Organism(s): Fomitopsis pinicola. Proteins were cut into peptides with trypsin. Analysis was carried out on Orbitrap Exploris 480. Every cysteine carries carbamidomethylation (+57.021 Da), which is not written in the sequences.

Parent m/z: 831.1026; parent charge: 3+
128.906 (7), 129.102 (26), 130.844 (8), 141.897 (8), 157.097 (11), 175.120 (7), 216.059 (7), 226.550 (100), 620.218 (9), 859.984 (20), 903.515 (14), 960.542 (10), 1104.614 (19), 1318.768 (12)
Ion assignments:
175.12 y1
1104.61 y10
1318.77 y12
859.98 y16²⁺
903.52 y17²⁺
157.10 b2
129.10 a2
Assignment: GVEDGDISPGFVLTSPNKPVHAVR
Probability: 0.90
Not ruled out: none close
Chemical formula: C110H175N31O35 | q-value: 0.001 | Stretches of unproven order: G1-V2, E3-I7, P9-V12, L13-T14, S15-V23